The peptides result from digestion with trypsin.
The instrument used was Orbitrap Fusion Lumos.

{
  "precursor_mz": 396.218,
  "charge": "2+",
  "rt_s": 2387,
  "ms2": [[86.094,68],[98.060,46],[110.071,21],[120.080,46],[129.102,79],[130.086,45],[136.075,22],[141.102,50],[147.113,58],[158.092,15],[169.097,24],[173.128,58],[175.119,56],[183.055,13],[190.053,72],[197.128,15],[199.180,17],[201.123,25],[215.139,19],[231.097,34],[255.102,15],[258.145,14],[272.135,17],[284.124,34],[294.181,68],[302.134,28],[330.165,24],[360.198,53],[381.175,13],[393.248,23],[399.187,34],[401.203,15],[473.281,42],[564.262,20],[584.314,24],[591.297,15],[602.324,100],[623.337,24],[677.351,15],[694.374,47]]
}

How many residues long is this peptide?
7 residues long.

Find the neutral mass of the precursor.
(m/z − 1.00728) × 2 = 790.421 Da.

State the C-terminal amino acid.
Lysine (K).

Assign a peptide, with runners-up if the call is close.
{"PATEVFK": "very high"}

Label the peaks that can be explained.
120.080 = immonium F; 129.102 = y1-H2O; 130.086 = y1-NH3; 141.102 = a2; 147.113 = y1; 169.097 = b2; 284.124 = int. ATE-H2O; 294.181 = y2; 302.134 = int. ATE; 330.165 = int. TEV; 381.175 = b4-H2O; 393.248 = y3; 399.187 = b4; 401.203 = int. ATEV; 623.337 = y5; 677.351 = y6-NH3; 694.374 = y6

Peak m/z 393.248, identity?
The identity of the m/z 393.248 peak is y3: the last 3 residues (VFK), charge 1+.

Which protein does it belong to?
Adenylate kinase (Ak2, A0A1B6F5R1, Cuerna arida), residues 218 to 224.

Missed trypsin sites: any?
Missed cleavages: none.